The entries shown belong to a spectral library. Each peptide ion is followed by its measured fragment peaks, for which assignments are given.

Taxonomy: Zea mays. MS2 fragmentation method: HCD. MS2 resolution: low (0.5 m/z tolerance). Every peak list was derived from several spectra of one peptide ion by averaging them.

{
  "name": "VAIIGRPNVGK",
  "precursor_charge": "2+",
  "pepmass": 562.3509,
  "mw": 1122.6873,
  "peaks": {"143.1": [31.95, "a2"], "185.1": 14.74, "212.1": 6.32, "284.1": [30.32, "b3"], "301.1": 2.99, "327.1": 7.08, "420.8": [22.95, "y8^2+"], "505.4": 24.80, "599.3": 9.74, "705.3": 10.11, "712.4": 26.03, "713.3": 9.95, "727.4": [90.58, "y7"], "776.3": 15.90, "821.4": [7.88, "b8"], "822.5": [8.21, "y8-H2O"], "823.4": [11.84, "y8-NH3"], "840.4": [100.00, "y8"], "841.4": [42.32, "y8 13C"], "874.4": 9.78, "893.5": 7.37, "912.4": 37.98, "936.4": [4.66, "y9-NH3"], "953.5": [51.86, "y9"], "954.5": [28.53, "y9 13C"], "977.5": [8.89, "b10"], "995.5": 6.93, "1025.5": 16.29}
}
Reliability: 99%

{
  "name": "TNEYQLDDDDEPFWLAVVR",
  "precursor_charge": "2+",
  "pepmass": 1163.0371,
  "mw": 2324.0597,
  "peaks": {"129.5": 38.65, "136.0": [35.72, "Imm-Y"], "159.1": [18.87, "Imm-W"], "171.1": 18.05, "175.2": [40.48, "y1"], "187.1": 29.00, "199.1": [24.96, "b2-NH3"], "201.1": 24.16, "216.2": [44.29, "b2"], "244.2": 23.47, "274.2": [20.75, "y2"], "292.2": 20.57, "328.2": [29.00, "b3-NH3"], "345.2": [59.23, "b3"], "373.3": [26.93, "y3"], "411.3": 20.31, "444.3": [34.72, "y4"], "445.3": 25.37, "463.3": 21.22, "471.3": 20.78, "490.3": [20.04, "b4-H2O"], "508.3": [26.17, "b4"], "557.5": [36.45, "y5"], "636.4": [19.91, "b5"], "743.6": [25.78, "y6"], "890.6": [20.42, "y7"], "986.7": 18.60, "987.7": [100.00, "y8"], "988.6": [30.62, "y8 13C"], "989.5": 19.36, "1116.7": [41.38, "y9"], "1117.8": [28.64, "y9 13C"], "1231.7": [33.28, "y10"], "1346.8": [21.22, "y11"], "1347.8": [21.81, "y11 13C"], "1461.8": [40.62, "y12"], "1576.8": [64.11, "y13"], "1577.7": [29.86, "y13 13C"], "1690.0": [49.41, "y14"], "1690.9": [31.62, "y14 13C"]}
}
Reliability: 99%

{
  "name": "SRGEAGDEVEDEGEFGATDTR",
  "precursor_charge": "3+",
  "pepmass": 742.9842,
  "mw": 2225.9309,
  "peaks": {"129.1": 17.48, "149.0": 13.79, "175.2": [25.73, "y1"], "199.1": 15.04, "201.1": 13.82, "227.1": [16.59, "b2-NH3"], "229.1": 17.11, "245.2": 25.61, "276.1": [100.00, "y2"], "277.0": 16.61, "281.1": 18.42, "299.1": 22.94, "301.2": [17.99, "b3"], "355.0": 14.31, "359.2": 13.33, "401.8": [17.19, "b8^2+"], "417.1": 23.52, "430.1": 17.32, "563.3": [23.46, "y5"], "620.4": [84.62, "y6"], "621.3": [27.03, "y6 13C"], "673.4": [31.71, "b7"], "674.2": [18.14, "b7 13C"], "685.0": 23.07, "767.4": [75.24, "y7"], "768.3": [16.72, "y7 13C"], "774.5": 14.40, "802.4": [86.47, "b8"], "803.3": [25.02, "b8 13C"], "901.5": [25.51, "b9"], "902.5": 20.54, "918.5": 14.84, "953.5": [53.96, "y9"], "954.4": [20.67, "y9 13C"], "989.5": 16.58, "1030.6": [22.29, "b10"], "1031.4": [13.90, "b10 13C"], "1145.6": [26.95, "b11"], "1146.6": [15.12, "b11 13C"], "1326.6": [13.37, "y12"]}
}
Reliability: 99%

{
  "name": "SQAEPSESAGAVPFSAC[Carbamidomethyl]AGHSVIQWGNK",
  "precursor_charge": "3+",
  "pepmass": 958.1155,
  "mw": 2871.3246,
  "peaks": {"129.4": 15.59, "181.1": 19.47, "199.1": [11.72, "b2-NH3"], "201.1": 13.87, "216.2": [78.81, "b2"], "217.2": 18.49, "269.1": [11.51, "b3-H2O"], "287.2": [72.46, "b3"], "296.2": 17.79, "314.2": 19.41, "318.3": [13.21, "y3"], "386.3": 14.05, "399.3": [13.45, "b4-NH3"], "416.2": [24.56, "b4"], "472.3": 16.31, "504.3": [19.38, "y4"], "582.3": [13.96, "b6-H2O"], "600.4": [23.44, "b6"], "632.4": [15.50, "y5"], "671.5": 12.50, "699.4": 24.84, "700.4": 12.52, "820.2": 25.27, "880.3": [100.00, "y16^2+"], "881.1": 25.85, "926.9": 19.17, "929.8": 21.44, "931.5": [15.04, "y8"], "993.8": [25.76, "y19^2+"], "994.6": 13.11, "1028.9": [12.24, "y20^2+"], "1029.8": 11.89, "1072.8": [23.39, "y21^2+"], "1125.8": [13.88, "y10"], "1127.7": 14.18, "1229.4": [51.27, "y24^2+"], "1230.2": 46.22, "1758.9": [48.80, "y16"], "1759.9": [52.93, "y16 13C"], "1760.9": 24.27}
}
Reliability: 99%